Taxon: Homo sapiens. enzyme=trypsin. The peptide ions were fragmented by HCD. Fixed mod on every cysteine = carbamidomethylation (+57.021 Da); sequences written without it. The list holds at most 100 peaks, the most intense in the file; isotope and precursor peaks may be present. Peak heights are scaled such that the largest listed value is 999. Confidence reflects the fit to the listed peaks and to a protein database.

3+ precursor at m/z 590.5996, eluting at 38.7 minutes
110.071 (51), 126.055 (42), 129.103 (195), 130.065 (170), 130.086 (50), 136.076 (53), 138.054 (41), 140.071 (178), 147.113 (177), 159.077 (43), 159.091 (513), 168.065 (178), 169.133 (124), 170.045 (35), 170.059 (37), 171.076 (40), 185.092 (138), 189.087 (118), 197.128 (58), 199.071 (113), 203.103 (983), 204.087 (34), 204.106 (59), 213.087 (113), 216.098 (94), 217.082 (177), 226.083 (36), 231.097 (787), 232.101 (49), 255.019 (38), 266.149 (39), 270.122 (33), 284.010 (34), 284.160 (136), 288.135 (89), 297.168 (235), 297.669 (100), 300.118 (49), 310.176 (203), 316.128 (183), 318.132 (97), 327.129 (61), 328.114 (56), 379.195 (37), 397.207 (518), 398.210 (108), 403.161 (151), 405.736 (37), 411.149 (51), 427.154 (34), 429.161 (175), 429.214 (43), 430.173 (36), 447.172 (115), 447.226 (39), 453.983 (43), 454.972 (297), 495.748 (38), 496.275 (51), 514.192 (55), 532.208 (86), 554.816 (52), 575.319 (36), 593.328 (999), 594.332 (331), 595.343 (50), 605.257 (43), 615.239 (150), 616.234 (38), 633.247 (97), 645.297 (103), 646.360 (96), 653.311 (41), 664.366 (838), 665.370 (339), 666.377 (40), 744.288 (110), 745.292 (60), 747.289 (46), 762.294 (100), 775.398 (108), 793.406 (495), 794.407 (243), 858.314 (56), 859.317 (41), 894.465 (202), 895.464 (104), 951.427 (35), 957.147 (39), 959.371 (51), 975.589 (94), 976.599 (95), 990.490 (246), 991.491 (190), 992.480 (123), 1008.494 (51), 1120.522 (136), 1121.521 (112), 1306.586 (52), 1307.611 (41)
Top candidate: TESQ[Deamidated]WENTEAPVSYK 0.99
Modified residues: deamidation on Q4
Formula: C77H112N18O30
Calculated monoisotopic mass: 1768.7792 Da
Precursor error: -1.2 ppm
Bond coverage: 12 of 14
Protein: Zinc finger protein with KRAB and SCAN domains 4 (ZKSCAN4, Q969J2)
Taxon: Homo sapiens
Precursor neutral mass: 1768.777 Da
Order not shown by the fragments: T1-E2, N7-T8
Peak assignments: 129.103 y1-H2O, 130.086 y1-NH3, 136.076 Imm-Y, 147.113 y1, 159.091 Imm-W, 169.133 int(PV-CO), 189.087 int(ES-CO), 197.128 int(PV), 199.071 int(ES-H2O), 203.103 a2, 204.106 a2 13C, 213.087 b2-H2O, 216.098 int(NT), 217.082 int(ES), 231.097 b2, 232.101 b2 13C, 266.149 int(PVS-H2O), 284.160 int(PVS), 288.135 int(Q[Deamidated]W-CO), 297.168 y5²⁺, 297.669 y5²⁺ 13C, 300.118 b3-H2O, 310.176 y2, 316.128 int(Q[Deamidated]W), 318.132 b3, 379.195 y3-H2O, 397.207 y3, 398.210 y3 13C, 403.161 int(SQ[Deamidated]W), 429.161 b4-H2O, 430.173 int(WEN), 447.172 b4, 447.226 int(PVSY), 495.748 y9-H2O²⁺, 496.275 y4, 575.319 y5-H2O, 593.328 y5, 594.332 y5 13C, 605.257 a5, 615.239 b5-H2O, 633.247 b5, 646.360 y6-H2O, 653.311 y11-H2O²⁺, 664.366 y6, 665.370 y6 13C, 666.377 y6 13C2, 744.288 b6-H2O, 745.292 b6-H2O 13C, 762.294 b6, 775.398 y7-H2O, 793.406 y7, 794.407 y7 13C, 959.371 b8-H2O, 990.490 y9-H2O, 991.491 y9-H2O 13C, 1008.494 y9, 1120.522 y10-NH3, 1121.521 y10-NH3 13C, 1306.586 y11-NH3